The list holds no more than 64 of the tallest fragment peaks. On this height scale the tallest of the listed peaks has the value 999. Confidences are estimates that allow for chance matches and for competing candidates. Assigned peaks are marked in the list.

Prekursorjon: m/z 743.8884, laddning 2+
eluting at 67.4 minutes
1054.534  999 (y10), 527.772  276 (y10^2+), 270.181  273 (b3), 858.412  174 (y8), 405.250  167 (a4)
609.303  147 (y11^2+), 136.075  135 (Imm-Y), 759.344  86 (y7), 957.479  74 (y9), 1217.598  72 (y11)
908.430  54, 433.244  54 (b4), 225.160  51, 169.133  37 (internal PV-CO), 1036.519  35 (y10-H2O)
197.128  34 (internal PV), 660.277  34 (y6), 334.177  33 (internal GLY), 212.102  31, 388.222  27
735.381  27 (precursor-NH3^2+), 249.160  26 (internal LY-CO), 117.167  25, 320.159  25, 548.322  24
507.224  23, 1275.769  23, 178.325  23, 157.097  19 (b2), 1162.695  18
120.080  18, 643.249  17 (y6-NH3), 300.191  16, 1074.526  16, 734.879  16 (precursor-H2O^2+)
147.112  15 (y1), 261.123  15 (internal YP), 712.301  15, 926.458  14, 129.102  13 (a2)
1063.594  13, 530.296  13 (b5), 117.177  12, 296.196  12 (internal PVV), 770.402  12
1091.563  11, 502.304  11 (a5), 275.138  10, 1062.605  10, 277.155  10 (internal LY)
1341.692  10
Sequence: VGLYPVVVHGM[Oxidation]GDK
Certainty: 98%
PTMs: oxidation on M11 | Explained intensity: 85% | Cleavages seen: 8 of 13 | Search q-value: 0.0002 | Order taken from the database: V1-G2, H9-D13

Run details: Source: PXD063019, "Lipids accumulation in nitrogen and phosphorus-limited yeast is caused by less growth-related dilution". The study's record names Yarrowia lipolytica and Rhodotorula toruloides. Experimental condition: strain: IFO0880; material: cells; method: label-free data-dependent acquisition, Orbitrap Fusion Lumos. The peptides come from proteins digested with trypsin. Fragmentation was carried out by HCD.